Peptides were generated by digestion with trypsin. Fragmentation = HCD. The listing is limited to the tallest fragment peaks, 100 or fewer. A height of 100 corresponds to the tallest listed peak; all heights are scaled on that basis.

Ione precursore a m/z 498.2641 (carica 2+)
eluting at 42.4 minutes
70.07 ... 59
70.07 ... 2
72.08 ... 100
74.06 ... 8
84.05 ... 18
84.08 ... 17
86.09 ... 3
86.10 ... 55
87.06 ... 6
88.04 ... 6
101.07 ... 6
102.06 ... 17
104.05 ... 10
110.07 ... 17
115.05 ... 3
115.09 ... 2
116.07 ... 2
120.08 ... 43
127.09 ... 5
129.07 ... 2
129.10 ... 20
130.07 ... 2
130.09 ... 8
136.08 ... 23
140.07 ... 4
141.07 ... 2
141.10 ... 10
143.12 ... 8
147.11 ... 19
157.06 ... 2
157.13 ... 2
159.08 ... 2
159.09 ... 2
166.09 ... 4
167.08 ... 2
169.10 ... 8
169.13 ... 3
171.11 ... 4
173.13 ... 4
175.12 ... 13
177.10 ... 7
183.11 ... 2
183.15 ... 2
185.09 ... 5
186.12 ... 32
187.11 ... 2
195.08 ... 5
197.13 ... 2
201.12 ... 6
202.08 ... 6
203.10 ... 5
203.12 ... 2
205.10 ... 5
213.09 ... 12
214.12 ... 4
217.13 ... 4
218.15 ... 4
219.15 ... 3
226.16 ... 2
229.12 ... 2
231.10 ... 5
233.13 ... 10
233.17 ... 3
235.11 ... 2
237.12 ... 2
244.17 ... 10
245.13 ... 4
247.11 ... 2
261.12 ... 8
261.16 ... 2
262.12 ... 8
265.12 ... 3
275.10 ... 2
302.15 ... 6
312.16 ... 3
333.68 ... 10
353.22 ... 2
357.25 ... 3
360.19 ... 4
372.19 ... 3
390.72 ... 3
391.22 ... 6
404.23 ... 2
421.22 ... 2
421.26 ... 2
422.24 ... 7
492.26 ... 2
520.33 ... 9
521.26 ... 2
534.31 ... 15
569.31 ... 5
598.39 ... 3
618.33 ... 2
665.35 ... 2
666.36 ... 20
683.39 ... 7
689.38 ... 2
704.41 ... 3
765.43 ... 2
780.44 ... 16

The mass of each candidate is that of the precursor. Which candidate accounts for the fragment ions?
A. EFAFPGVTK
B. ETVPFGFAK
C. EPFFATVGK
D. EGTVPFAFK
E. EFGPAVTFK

B = ETVPFGFAK.

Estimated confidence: 99%
What each peak is:
* 72.08 = V immonium
* 70.07 = P immonium
* 120.08 = F immonium
* 129.10 = y1-H2O
* 666.36 = y6
* 147.11 = y1
* 84.05 = E-H2O immonium
* 84.08 = K-NH3 immonium
* 102.06 = a1
* 213.09 = b2-H2O
* 333.68 = y6²⁺
* 74.06 = T immonium
* 130.09 = y1-NH3
* 422.24 = y4
* 201.12 = y2-NH3
* 302.15 = int(PFG)
* 231.10 = b2
* 203.10 = a2
* 569.31 = y5
* 218.15 = y2
* 312.16 = b3-H2O
* 765.43 = y7
* 404.23 = y4-H2O